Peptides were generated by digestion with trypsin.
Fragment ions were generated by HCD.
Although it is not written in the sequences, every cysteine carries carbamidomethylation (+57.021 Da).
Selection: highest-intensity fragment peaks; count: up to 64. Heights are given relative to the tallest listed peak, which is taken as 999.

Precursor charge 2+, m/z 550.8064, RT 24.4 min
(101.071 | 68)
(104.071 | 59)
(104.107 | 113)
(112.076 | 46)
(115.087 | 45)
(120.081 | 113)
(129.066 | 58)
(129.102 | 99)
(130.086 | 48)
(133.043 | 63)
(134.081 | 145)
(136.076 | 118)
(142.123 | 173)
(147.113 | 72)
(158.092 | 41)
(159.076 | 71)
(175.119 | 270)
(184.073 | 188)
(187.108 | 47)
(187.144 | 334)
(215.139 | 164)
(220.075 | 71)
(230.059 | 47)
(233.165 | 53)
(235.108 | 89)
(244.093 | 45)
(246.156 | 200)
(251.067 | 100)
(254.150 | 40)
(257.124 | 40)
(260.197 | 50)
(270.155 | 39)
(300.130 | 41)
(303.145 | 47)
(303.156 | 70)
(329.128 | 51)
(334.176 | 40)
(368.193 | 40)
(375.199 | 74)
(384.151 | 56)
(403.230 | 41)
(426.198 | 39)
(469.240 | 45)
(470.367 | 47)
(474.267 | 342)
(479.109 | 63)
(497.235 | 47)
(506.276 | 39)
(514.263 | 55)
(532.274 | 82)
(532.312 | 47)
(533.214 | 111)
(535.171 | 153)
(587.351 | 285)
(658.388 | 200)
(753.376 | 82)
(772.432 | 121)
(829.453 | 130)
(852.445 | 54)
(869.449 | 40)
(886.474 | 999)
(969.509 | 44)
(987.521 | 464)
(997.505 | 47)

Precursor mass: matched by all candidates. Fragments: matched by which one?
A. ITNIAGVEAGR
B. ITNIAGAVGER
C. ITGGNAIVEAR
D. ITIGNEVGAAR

Option C.

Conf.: almost certain
Matched peaks:
ion	m/z
y1-17	158.092
internal TG	159.076
y1	175.119
a2	187.144
b2	215.139
y2	246.156
b3-18	254.150
internal GGNA	300.130
y3	375.199
b5-17	426.198
y4	474.267
b6-17	497.235
b6	514.263
y5	587.351
y6	658.388
y7	772.432
y8	829.453
y9-17	869.449
y9	886.474
y10-18	969.509
y10	987.521